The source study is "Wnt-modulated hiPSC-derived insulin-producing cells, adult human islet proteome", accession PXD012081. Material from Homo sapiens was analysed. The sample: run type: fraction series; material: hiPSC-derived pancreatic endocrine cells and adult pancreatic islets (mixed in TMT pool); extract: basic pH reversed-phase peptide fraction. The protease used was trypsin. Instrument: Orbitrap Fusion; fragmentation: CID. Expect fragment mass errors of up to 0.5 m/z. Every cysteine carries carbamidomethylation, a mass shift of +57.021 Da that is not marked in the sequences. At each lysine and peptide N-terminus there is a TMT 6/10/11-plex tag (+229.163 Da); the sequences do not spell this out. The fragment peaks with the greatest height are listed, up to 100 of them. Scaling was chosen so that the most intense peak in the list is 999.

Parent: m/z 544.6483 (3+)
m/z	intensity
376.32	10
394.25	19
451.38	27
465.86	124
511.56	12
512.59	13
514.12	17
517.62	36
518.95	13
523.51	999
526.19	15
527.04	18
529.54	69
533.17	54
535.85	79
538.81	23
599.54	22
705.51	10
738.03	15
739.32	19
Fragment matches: y9++ (523.51) | b4++ (451.38) | b7++ +PAQ (599.54) | precursor-H2O+++ (538.81)
Likeliest peptide: KAENPAQLM[+15.9949]R [85%]
Modified residues: oxidation on M9; Theoretical neutral mass: 1630.9231 Da; Share of listed intensity explained: 67%; Bond coverage: 3 of 9; Protein match: Phosphatidylinositol N-acetylglucosaminyltransferase subunit Q (PIGQ, Q9BRB3); Location: 265-274; Species: Homo sapiens; Precursor neutral mass: 1630.923 Da; Order not fixed by the main ion series: A2-N4, P5-Q7, L8-R10